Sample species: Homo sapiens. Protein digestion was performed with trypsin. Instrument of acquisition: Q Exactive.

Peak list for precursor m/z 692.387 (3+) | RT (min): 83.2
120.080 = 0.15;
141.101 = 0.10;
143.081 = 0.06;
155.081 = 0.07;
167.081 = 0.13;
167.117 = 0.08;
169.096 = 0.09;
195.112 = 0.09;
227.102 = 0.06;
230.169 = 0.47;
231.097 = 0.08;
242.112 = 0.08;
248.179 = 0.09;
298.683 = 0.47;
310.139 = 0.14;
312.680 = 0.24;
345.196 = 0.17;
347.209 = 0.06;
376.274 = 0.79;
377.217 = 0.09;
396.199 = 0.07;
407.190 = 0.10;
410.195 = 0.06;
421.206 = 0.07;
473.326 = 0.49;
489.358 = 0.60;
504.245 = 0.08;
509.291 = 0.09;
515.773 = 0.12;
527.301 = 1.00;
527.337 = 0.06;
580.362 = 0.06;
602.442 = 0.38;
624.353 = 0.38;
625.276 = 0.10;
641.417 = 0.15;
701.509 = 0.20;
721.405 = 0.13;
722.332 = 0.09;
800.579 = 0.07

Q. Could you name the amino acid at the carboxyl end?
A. K = lysine.

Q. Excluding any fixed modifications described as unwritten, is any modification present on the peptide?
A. Yes, the peptide carries a TMT 6/10/11-plex tag on the N-terminus, phosphorylation on T3 and a TMT 6/10/11-plex tag on K14.

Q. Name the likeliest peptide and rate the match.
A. (+229.16)-DVT(+79.97)PPPETEVVLIK(+229.16), probability 0.99

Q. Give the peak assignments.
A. 527.301: b3-H3PO4, 376.274: y1, 489.358: y2, 230.169: cleaved tag, 624.353: b4-H3PO4, 602.442: y3, 701.509: y4, 345.196: b1, 721.405: b5-H3PO4, 625.276: b3, 722.332: b4, 195.112: int(PP), 167.117: int(PP-CO), 231.097: int(ET), 421.206: int(PPPE), 800.579: y5, 227.102: int(PE), 580.362: y8 2+

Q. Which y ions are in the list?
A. y1, y2, y3, y4, y5 and y8.

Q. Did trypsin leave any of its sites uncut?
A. Count: 0.

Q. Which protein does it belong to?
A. Microtubule-associated protein 4 (MAP4, P27816), residues 519 to 532.